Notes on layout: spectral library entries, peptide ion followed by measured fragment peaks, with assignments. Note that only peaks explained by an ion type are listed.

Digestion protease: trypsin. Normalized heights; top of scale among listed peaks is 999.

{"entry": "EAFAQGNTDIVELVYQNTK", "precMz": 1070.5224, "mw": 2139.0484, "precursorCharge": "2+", "peaks": [[120.080,803,"immonium F"],[129.102,521,"y1-18"],[219.113,173,"internal AF"],[330.144,274,"b3-18"],[348.155,317,"b3"],[362.205,230,"y3"],[401.182,188,"b4-18"],[653.324,999,"y5"],[752.394,519,"y6"],[865.480,326,"y7"],[994.517,611,"y8"],[1093.589,790,"y9"],[1206.667,254,"y10"],[1321.692,275,"y11"],[1422.759,276,"y12"],[1593.811,406,"y14"]]}
Estimated probability: 90%

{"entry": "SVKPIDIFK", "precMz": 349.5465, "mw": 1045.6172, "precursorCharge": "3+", "peaks": [[120.080,412,"immonium F"],[129.102,999,"y1-18"],[147.113,301,"y1"],[159.112,709,"a2"],[187.108,95,"b2"],[294.181,395,"y2"],[326.171,176,"internal PID"],[407.267,102,"y3"],[412.258,70,"b4"],[439.256,89,"internal PIDI"],[454.268,102,"internal KPID"],[522.291,167,"y4"],[732.429,325,"y6"]]}
Estimated probability: 99%

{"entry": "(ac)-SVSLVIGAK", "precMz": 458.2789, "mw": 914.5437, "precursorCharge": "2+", "peaks": [[211.108,314,"b2-18"],[275.176,310,"y3"],[298.140,184,"b3-18"],[300.193,135,"internal VSL"],[388.252,334,"y4"],[487.324,321,"y5"],[600.411,311,"y6"],[687.439,999,"y7"]]}
Estimated probability: 99%

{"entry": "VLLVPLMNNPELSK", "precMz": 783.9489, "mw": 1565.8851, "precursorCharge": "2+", "peaks": [[185.162,234,"a2"],[197.128,87,"internal VP"],[213.159,549,"b2"],[326.244,404,"b3"],[570.272,44,"internal PLMNN"],[573.328,130,"y5"],[687.365,44,"y6"],[801.411,74,"y7"],[932.449,140,"y8"],[1045.536,69,"y9"],[1125.562,73,"y10-17"],[1142.587,999,"y10"],[1241.653,56,"y11"]]}
Estimated probability: 99%